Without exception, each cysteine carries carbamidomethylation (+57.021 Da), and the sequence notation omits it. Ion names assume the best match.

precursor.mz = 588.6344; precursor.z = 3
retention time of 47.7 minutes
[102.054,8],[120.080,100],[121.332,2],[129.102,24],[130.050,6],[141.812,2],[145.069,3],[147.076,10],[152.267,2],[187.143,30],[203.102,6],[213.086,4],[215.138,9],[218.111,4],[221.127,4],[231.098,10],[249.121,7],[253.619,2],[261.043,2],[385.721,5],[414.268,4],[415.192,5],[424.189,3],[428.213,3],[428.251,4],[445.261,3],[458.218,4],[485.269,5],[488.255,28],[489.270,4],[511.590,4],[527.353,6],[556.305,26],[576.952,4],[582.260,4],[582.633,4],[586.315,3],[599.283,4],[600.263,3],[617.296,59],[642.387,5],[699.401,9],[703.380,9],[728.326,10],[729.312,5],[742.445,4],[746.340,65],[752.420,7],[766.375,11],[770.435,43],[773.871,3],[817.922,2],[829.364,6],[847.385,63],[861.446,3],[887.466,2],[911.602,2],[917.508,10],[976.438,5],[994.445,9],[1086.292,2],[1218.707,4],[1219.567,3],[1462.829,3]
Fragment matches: y1 at 147.076, y2 at 218.111, y4 at 488.255, y5 at 617.296, y6 at 746.340, y7 at 847.385, y8 at 994.445, b2 at 215.138, b4 at 414.268, b5 at 527.353, b7 at 699.401, b8 at 770.435, b8 2+ at 385.721, b9 at 917.508, y1-NH3 at 130.050, y5-H2O at 599.283, y6-H2O at 728.326, y6-NH3 at 729.312, y7-H2O 2+ at 415.192, y8-H2O at 976.438, y14-H2O 2+ at 766.375, b8-H2O at 752.420, a2 at 187.143, a8 at 742.445, prec-H2O 3+ at 582.633, int TE-CO at 203.102, int TE-H2O at 213.086, int FT-CO at 221.127, int TE at 231.098, int FT at 249.121, int KALD at 428.251, imm. E at 102.054, imm. F at 120.080
Best hit: TIKALDGAFTEENRAQ (confident, 99%)
PTMs: none | Theoretical neutral mass: 1762.8850 Da | Mass error: -2.0 ppm | Explained intensity: 79% | Observed mass: 1762.881 Da

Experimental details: Sampled organism(s): Homo sapiens. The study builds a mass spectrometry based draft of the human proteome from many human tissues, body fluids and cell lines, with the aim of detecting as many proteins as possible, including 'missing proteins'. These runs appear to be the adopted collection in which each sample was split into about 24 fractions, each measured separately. How were the ions fragmented? By HCD.